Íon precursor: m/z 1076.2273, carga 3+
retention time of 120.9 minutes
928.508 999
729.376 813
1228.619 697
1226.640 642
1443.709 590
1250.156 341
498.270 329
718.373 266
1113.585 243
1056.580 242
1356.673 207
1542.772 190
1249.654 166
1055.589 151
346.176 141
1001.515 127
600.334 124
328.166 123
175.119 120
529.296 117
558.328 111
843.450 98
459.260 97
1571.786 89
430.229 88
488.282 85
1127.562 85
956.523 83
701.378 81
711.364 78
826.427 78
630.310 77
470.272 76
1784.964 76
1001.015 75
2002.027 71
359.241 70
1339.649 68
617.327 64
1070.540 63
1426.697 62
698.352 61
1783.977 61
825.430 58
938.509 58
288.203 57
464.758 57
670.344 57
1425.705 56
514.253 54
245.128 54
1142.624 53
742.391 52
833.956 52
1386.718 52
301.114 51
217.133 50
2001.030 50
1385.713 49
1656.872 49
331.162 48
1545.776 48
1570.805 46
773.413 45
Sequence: SKDVVAEPPFGVPFTLVSQN(+0.98)GQPITEEALR
Match confidence: 0.99
Chemical formula: C145H228N36O47
Calculated monoisotopic mass: 3225.6558 Da
Precursor error: +1.3 ppm
Matched intensity: 88%
Bonds covered: 23 of 29
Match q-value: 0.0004
Neutral mass: 3225.660 Da
Assigned peaks:
175.119  y1
288.203  y2
359.241  y3
488.282  y4
617.327  y5
718.373  y6
928.508  y8
464.758  y8^2+
1056.580  y9
1113.585  y10
1228.619  y11
1356.673  y12
1443.709  y13
1542.772  y14
2001.030  y18
1001.015  y18^2+
1249.654  y23^2+
331.162  b3
430.229  b4
529.296  b5
600.334  b6
729.376  b7
826.427  b8
1070.540  b10
1127.562  b11
1226.640  b12
1571.786  b15
1783.977  b17
470.272  y4-H2O
1339.649  y12-NH3
1425.705  y13-H2O
1426.697  y13-NH3
711.364  b7-H2O
833.956  b16-H2O^2+
701.378  a7
217.133  int. PF-CO
245.128  int. PF
301.114  int. QN(+0.98)G
328.166  int. PFT-H2O
346.176  int. PFT
459.260  int. PFTL
498.270  int. PPFGV
558.328  int. PFTLV
1001.515  y18^2+ iso1
1250.156  y23^2+ iso1
2002.027  y18 iso1

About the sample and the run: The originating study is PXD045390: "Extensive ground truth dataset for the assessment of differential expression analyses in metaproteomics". Peptides were generated by digestion with trypsin. Fragmentation: HCD; instrument: Orbitrap Exploris 480.